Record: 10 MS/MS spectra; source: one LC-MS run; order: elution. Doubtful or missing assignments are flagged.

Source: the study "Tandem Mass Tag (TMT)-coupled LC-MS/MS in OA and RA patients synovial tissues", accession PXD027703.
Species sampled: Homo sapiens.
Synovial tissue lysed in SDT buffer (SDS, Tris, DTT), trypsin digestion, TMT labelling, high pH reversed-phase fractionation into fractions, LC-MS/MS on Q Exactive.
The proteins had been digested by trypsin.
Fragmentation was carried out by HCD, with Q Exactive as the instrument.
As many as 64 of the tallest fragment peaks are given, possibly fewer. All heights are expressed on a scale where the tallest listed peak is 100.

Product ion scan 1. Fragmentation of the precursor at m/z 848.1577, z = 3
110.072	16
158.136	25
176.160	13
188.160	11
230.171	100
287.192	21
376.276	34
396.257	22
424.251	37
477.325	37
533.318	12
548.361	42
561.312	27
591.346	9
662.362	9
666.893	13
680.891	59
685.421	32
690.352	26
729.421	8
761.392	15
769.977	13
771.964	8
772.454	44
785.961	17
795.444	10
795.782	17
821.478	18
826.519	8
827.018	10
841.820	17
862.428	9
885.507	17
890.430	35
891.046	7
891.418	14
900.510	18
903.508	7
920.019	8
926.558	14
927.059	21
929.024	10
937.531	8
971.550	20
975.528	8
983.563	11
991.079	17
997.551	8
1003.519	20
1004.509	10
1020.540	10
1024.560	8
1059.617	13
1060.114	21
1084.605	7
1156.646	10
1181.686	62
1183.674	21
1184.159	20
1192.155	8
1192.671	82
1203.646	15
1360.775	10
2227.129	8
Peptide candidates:
1) [TMT6plex]-GHHEAEIK[TMT6plex]PLAQSHATK[TMT6plex] isolated at M+1	likely
2) [TMT6plex]-GHHEAELK[TMT6plex]PLAQSHATK[TMT6plex] isolated at M+1	unlikely
The sequence fits with Ile and with Leu.
Labelled peaks, assuming the first: 230.171 is whole tag, 1181.686 is y9, 680.891 is b8^2, 772.454 is y5, 548.361 is y3, 424.251 is b2, 477.325 is y2, 890.430 is b6, 376.276 is y1, 685.421 is y4, 561.312 is b3, 690.352 is b4, 396.257 is a2, 1060.114 is y15^2 13C, 287.192 is b1, 927.059 is y13^2 13C, 971.550 is y7, 1003.519 is b7, 821.478 is b11^2, 900.510 is y6, 991.079 is y14^2, 841.820 is parent-H2O^3, 885.507 is b12^2, 785.961 is b10^2, 110.072 is immonium H, 761.392 is b5, 926.558 is y13^2, 769.977 is y10^2, 1059.617 is y15^2, 533.318 is a3, 929.024 is b13^2, 1360.775 is b8, 827.018 is y11^2 13C, 591.346 is y9^2, 662.362 is a4, 997.551 is b14^2, 975.528 is a7, 1024.560 is b15-NH3^2, 826.519 is y11^2, 729.421 is b9^2, 920.019 is b13-H2O^2, 891.046 is y12^2

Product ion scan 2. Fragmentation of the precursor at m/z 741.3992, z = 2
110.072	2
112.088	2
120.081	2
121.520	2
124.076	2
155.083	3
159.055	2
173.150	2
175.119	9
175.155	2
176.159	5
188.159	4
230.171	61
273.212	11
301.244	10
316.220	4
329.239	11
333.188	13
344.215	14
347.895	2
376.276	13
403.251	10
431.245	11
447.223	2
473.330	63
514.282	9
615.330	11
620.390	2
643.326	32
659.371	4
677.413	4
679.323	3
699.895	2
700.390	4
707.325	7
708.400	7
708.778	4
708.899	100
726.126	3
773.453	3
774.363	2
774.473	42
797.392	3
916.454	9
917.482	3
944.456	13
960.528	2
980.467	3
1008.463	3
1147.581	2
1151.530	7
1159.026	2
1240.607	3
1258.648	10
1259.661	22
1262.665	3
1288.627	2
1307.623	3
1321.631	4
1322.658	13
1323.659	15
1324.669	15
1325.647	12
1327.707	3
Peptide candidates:
1) [TMT6plex]-NSM[Oxidation]EPGFPK[TMT6plex] isolated at M+1	confident
Modified residues: a TMT 6/10/11-plex tag on the N-terminus, oxidation on M3 and a TMT 6/10/11-plex tag on K9
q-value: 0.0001
Taxon: Homo sapiens
Labelled peaks: 708.899 is parent-CH4SO^2, 473.330 is y2, 230.171 is whole tag, 774.473 is y5, 643.326 is b4-CH4SO, 344.215 is b1, 376.276 is y1, 431.245 is b2, 403.251 is a2, 514.282 is b3-CH4SO, 707.325 is b4, 316.220 is a1, 677.413 is y4, 980.467 is a7, 1008.463 is b7, 679.323 is a4, 620.390 is y3, 120.081 is immonium F

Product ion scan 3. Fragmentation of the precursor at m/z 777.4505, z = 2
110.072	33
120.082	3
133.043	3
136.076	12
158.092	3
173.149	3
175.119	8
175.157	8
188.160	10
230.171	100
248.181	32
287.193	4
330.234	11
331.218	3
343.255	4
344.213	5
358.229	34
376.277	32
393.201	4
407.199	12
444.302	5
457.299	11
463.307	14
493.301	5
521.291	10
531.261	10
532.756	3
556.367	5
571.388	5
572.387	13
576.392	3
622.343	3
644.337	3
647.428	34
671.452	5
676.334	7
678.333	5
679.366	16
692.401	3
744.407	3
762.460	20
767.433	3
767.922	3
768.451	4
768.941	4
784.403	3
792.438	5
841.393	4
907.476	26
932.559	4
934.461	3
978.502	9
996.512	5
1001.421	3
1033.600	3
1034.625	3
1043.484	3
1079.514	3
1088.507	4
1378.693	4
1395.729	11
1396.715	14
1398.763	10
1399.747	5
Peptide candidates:
1) [TMT6plex]-QYTGIN[Deamidated]AISK[TMT6plex]	confident
Modified residues: a TMT 6/10/11-plex tag on the N-terminus, deamidation on N6 and a TMT 6/10/11-plex tag on K10
Error: -0.1 ppm
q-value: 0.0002
Taxon: Homo sapiens
Labelled peaks: 230.171 is whole tag, 647.428 is y4, 358.229 is b1, 376.277 is y1, 907.476 is b6, 762.460 is y5, 679.366 is b4, 463.307 is y2, 136.076 is immonium Y, 330.234 is a1, 521.291 is b2, 978.502 is b7, 792.438 is b5, 493.301 is a2, 768.941 is parent-NH3^2, 768.451 is parent-H2O^2, 932.559 is y7, 622.343 is b3, 1033.600 is y8, 576.392 is y3

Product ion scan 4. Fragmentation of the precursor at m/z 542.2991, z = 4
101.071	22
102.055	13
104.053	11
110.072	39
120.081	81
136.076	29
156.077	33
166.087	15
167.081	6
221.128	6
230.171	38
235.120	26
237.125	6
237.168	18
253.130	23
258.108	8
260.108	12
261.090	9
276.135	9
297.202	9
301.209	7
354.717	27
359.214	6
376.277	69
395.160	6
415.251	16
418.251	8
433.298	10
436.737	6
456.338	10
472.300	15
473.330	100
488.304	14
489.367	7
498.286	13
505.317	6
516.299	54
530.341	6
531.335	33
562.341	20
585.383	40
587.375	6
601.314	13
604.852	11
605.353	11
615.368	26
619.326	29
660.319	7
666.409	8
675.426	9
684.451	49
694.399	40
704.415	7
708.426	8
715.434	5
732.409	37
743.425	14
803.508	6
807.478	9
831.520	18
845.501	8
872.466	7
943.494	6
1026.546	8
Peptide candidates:
1) [TMT6plex]-ANTVQEATFQMELPK[TMT6plex] isolated at M+1	confident
Modified residues: a TMT 6/10/11-plex tag on the N-terminus and a TMT 6/10/11-plex tag on K15
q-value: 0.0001
Taxon: Homo sapiens
Labelled peaks: 473.330 is y2, 120.081 is immonium F, 376.277 is y1, 516.299 is b3, 230.171 is whole tag, 615.368 is b4, 101.071 is immonium Q, 237.168 is y2^2, 415.251 is b2, 743.425 is b5, 488.304 is a3, 498.286 is b3-H2O, 102.055 is immonium E, 104.053 is immonium M, 1026.546 is b8-H2O, 872.466 is b6, 301.209 is b1, 587.375 is a4, 715.434 is a5

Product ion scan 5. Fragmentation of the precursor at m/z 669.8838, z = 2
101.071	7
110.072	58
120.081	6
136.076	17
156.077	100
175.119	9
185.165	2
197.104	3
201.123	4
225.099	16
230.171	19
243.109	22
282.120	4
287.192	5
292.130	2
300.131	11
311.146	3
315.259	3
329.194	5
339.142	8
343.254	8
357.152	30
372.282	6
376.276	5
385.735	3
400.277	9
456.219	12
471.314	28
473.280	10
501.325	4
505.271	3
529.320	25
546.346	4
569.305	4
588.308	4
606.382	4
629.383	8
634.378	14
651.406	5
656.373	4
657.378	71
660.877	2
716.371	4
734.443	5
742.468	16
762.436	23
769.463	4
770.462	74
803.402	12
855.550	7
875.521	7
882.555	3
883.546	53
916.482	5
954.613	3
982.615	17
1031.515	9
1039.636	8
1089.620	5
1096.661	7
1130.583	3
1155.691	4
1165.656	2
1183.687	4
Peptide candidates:
1) [TMT6plex]-GLEQLLVGGSH	confident
Modified residues: a TMT 6/10/11-plex tag on the N-terminus
Error: +1.8 ppm
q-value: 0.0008
Taxon: Homo sapiens
Labelled peaks: 156.077 is y1, 770.462 is b5, 657.378 is b4, 110.072 is immonium H, 883.546 is b6, 357.152 is y4, 529.320 is b3, 243.109 is y2, 230.171 is whole tag, 982.615 is b7, 742.468 is a5, 225.099 is y2-H2O, 456.219 is y5, 300.131 is y3, 400.277 is b2, 1039.636 is b8, 339.142 is y4-H2O, 629.383 is a4, 1096.661 is b9, 101.071 is immonium Q, 855.550 is a6, 372.282 is a2, 287.192 is b1, 1183.687 is b10, 1155.691 is a10, 569.305 is y6, 282.120 is y3-H2O, 501.325 is a3, 660.877 is parent-H2O^2

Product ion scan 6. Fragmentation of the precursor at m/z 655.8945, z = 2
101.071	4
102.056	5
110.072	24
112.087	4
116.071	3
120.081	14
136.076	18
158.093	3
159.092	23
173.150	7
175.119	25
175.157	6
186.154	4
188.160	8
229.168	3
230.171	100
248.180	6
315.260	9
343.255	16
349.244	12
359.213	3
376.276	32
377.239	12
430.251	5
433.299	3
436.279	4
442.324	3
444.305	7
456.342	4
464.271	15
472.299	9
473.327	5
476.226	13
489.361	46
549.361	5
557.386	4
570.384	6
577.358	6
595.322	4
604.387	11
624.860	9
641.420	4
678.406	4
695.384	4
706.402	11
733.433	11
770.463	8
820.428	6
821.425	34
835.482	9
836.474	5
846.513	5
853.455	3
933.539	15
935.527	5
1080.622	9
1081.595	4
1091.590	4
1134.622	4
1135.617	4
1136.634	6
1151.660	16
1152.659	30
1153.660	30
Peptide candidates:
1) [TMT6plex]-FSIEDLK[TMT6plex] isolated at M+1	likely
2) [TMT6plex]-YAIEDLK[TMT6plex] isolated at M+1	unlikely
More than one sequence is compatible with the scan.
Labelled peaks, assuming the first: 230.171 is whole tag, 489.361 is y2, 821.425 is b5, 376.276 is y1, 464.271 is b2, 933.539 is y6, 120.081 is immonium F, 377.239 is b1, 349.244 is a1, 733.433 is y4, 706.402 is b4, 604.387 is y3, 577.358 is b3, 846.513 is y5, 549.361 is a3, 102.056 is immonium E, 436.279 is a2, 678.406 is a4

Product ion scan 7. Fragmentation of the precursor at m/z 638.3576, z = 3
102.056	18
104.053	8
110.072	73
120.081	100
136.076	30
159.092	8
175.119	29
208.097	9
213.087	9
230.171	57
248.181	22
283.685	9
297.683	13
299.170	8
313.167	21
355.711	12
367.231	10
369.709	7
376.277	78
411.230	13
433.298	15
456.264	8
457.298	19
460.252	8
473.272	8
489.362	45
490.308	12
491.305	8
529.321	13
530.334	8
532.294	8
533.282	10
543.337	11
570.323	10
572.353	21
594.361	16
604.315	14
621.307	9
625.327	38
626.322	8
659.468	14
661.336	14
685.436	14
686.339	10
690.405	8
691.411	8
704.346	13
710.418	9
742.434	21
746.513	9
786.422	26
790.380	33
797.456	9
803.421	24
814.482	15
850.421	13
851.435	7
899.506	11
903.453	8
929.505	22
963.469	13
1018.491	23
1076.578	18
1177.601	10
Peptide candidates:
1) [TMT6plex]-SDTAGELDFSGLLK[TMT6plex] isolated at M+2	confident
Modified residues: a TMT 6/10/11-plex tag on the N-terminus and a TMT 6/10/11-plex tag on K14
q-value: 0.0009
Taxon: Homo sapiens
Labelled peaks: 120.081 is immonium F, 376.277 is y1, 230.171 is whole tag, 489.362 is y2, 790.380 is b6, 1018.491 is b8, 102.056 is immonium E, 659.468 is y4, 661.336 is b5, 604.315 is b4, 533.282 is b3

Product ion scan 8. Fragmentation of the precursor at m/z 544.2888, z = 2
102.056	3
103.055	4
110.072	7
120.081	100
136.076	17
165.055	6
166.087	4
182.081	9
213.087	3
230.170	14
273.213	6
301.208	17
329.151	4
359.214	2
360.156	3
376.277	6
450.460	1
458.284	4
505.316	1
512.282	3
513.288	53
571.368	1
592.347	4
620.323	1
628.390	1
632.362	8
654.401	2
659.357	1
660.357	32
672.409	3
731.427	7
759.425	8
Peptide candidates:
1) [TMT6plex]-APDFVFY	probable
Modified residues: a TMT 6/10/11-plex tag on the N-terminus
Error: +3.8 ppm
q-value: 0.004
Labelled peaks: 120.081 is immonium F, 513.288 is b3, 660.357 is b4, 301.208 is b1, 136.076 is immonium Y, 230.170 is whole tag, 182.081 is y1, 632.362 is a4, 759.425 is b5, 731.427 is a5, 273.213 is a1, 329.151 is y2, 213.087 is internal PD, 360.156 is internal PDF

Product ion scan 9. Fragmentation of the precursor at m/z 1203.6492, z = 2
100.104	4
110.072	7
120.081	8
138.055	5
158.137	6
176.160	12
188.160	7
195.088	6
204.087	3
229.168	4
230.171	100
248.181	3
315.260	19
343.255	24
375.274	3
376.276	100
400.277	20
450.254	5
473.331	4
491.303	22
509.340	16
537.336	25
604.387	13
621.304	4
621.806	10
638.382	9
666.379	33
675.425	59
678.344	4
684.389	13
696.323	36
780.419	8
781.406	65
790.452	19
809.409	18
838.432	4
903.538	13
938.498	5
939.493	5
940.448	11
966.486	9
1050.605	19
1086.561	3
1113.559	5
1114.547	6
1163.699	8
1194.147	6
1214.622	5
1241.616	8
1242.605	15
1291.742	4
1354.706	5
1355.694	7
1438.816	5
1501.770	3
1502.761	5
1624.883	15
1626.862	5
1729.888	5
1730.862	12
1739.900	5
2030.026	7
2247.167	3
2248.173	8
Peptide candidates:
1) [TMT6plex]-IGHEN[Deamidated]GEFQIFLDALDK[TMT6plex] isolated at M+1	probable
Modified residues: a TMT 6/10/11-plex tag on the N-terminus, deamidation on N5 and a TMT 6/10/11-plex tag on K17
Taxon: Homo sapiens
Labelled peaks: 230.171 is whole tag, 376.276 is y1, 781.406 is b5, 675.425 is y4, 666.379 is b4, 537.336 is b3, 343.255 is b1, 491.303 is y2, 400.277 is b2, 1050.605 is y7, 315.260 is a1, 790.452 is y5, 509.340 is a3, 1624.883 is y12, 1242.605 is b9, 604.387 is y3, 903.538 is y6, 1730.862 is b13, 621.806 is b9^2, 638.382 is a4, 120.081 is immonium F, 1163.699 is y8, 110.072 is immonium H, 2030.026 is b16, 1355.694 is b10, 1194.147 is parent-H2O^2, 1114.547 is b8, 195.088 is internal GH, 1438.816 is y10, 1502.761 is b11, 1739.900 is y13, 678.344 is b10^2, 838.432 is b6, 1291.742 is y9

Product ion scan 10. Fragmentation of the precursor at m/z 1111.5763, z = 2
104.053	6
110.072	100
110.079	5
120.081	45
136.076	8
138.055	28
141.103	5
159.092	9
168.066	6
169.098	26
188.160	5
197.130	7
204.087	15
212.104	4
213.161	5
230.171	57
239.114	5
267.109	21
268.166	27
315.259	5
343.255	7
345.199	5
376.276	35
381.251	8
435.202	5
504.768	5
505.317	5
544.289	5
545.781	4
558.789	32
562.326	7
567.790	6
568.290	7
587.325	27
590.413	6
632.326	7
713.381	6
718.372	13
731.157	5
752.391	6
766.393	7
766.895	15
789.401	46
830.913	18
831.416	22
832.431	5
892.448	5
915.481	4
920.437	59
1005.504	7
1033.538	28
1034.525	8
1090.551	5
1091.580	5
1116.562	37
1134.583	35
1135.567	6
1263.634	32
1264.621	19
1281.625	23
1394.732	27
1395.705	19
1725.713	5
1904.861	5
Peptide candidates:
1) [TMT6plex]-IEDMAMLTFLHEPAVLY	confident
Modified residues: a TMT 6/10/11-plex tag on the N-terminus
Error: +0.7 ppm
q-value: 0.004
Taxon: Homo sapiens
Labelled peaks: 110.072 is immonium H, 920.437 is b6, 230.171 is whole tag, 789.401 is b5, 120.081 is immonium F, 1116.562 is b8-H2O, 1134.583 is b8, 1263.634 is b9-H2O, 1033.538 is b7, 1394.732 is b10, 587.325 is b3, 268.166 is internal PAV, 169.098 is internal PA, 1281.625 is b9, 831.416 is b12^2 13C, 267.109 is internal HE, 830.913 is b12^2, 718.372 is b4, 136.076 is immonium Y, 381.251 is internal PAVL, 766.393 is b11^2, 562.326 is y5, 343.255 is b1, 104.053 is immonium M, 435.202 is internal HEPA, 315.259 is a1, 892.448 is a6, 141.103 is internal PA-CO, 213.161 is internal VL, 239.114 is internal HE-CO